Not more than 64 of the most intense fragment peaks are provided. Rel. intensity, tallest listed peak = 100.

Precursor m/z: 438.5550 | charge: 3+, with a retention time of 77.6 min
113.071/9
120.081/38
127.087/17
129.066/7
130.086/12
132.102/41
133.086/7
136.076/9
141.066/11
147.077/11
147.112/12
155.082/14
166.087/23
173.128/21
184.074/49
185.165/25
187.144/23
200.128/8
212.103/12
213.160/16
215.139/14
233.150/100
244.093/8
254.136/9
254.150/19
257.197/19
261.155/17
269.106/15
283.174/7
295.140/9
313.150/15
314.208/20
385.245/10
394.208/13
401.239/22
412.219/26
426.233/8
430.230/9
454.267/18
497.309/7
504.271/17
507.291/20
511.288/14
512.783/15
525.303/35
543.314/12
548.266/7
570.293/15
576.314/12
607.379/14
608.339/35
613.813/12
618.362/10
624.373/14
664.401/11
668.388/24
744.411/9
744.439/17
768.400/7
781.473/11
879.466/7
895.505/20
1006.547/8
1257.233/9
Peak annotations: 147.112 [y_1] | 668.388 [y_5] | 781.473 [y_6] | 512.783 [y_8++] | 570.293 [y_9++] | 613.813 [y_10++] | 130.086 [y_1-NH3] | 879.466 [y_7-NH3] | 1006.547 [y_8-H2O] | 504.271 [y_8-NH3++] | 147.077 [a_2] | 120.081 [imm. F]
Match: SSDQDIARFFK
Confidence in the match: confident, 99%
Other contenders: none found
Modified residues: none | Molecular formula: C58H88N16O19 | Monoisotopic mass: 1312.6412 Da | Precursor error: +1.5 ppm | Intensity explained: 17% | Cleavages seen: 6 of 10 | Source protein: Epithelial splicing regulatory protein 1 (ESRP1, Q6NXG1) | Protein positions: 236-246 | Observed mass: 1312.643 Da | Order not fixed by the main ion series: Q4-D5, A7-F10

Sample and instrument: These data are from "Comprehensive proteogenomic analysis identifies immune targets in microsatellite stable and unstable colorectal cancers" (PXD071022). The sample was obtained from Homo sapiens. Experimental condition: material: primary tumor tissue (colon); clinical group: colorectal adenocarcinoma; extract: HLA class I peptides (W6/32 immunoprecipitation). No enzymatic digestion preceded the measurement of these peptides. Which instrument? Orbitrap Ascend.